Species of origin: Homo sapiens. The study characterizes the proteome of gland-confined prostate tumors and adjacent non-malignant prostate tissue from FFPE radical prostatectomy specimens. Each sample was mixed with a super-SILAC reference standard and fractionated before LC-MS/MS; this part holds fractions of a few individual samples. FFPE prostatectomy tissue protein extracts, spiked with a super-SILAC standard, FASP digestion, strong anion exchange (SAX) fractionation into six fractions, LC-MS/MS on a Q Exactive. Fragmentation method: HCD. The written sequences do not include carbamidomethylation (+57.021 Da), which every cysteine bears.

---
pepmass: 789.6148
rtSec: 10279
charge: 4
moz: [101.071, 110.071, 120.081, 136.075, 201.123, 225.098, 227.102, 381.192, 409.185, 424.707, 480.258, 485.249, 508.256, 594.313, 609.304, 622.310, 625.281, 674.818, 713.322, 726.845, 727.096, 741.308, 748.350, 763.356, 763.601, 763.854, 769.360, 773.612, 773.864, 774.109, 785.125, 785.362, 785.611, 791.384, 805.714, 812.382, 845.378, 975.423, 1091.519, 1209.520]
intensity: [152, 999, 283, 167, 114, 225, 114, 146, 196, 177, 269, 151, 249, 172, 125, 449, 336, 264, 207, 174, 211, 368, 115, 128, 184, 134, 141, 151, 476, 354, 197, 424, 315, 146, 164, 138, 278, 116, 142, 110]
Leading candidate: HSLFHPEDTGQVFQVSHSFPHPLYDM(ox)S (0.90)
Chemical formula: C143H199N37O43S
Share of listed intensity explained: 71%
Bonds covered: 11 of 26
Order taken from the database: H1-S2, L3-F4, P6-E7, D8-Q11, V15-H17, S18-F19, P20-H21, P22-S27
Matched peaks: immonium Q (101.07), immonium H (110.07), immonium F (120.08), immonium Y (136.08), int. SL (201.12), b_2 (225.10), int. PE (227.10), b_7 2+ (424.71), b_4 (485.25), a_5 (594.31), b_5 (622.31), b_11 2+ (625.28), b_12 2+ (674.82), y_6 (741.31), b_13 2+ (748.35), precursor-CH4SO 4+ (773.61), precursor-CH4SO 4+ iso1 (773.86), precursor-CH4SO 4+ iso2 (774.11), precursor-NH3 4+ (785.36), precursor-NH3 4+ iso1 (785.61), b_21 3+ (805.71), b_14 2+ (812.38), y_22 3+ (845.38), y_8 (975.42), y_10 (1209.52)